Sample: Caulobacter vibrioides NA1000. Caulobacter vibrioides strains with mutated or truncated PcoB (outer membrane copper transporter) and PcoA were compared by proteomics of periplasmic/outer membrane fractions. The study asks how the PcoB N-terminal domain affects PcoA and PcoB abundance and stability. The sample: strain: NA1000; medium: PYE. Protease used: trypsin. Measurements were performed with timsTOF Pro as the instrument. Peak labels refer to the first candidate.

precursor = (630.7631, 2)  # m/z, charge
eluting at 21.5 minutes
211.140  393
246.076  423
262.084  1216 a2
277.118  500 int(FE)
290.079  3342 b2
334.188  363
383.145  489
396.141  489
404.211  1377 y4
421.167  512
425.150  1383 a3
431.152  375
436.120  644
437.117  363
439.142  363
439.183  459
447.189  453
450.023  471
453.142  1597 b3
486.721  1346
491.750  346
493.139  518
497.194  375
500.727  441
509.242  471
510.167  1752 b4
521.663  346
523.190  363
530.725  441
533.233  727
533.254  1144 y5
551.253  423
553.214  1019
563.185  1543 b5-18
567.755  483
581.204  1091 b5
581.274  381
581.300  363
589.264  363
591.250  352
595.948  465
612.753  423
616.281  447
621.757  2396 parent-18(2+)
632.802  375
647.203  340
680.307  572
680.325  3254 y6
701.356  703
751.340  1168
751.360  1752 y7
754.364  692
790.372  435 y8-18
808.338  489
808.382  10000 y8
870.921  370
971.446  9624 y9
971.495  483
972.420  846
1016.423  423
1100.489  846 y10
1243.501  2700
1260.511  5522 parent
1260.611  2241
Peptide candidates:
  C[Carbamidomethyl]EYGAFEGAEK: very strong, 99%
PTMs: carbamidomethylation on C1
Molecular formula: C54H77N13O20S
Error: -1.0 ppm
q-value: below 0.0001
Species: Caulobacter vibrioides
Measured neutral mass: 1259.512 Da
Residues the ladder does not order: G8-K11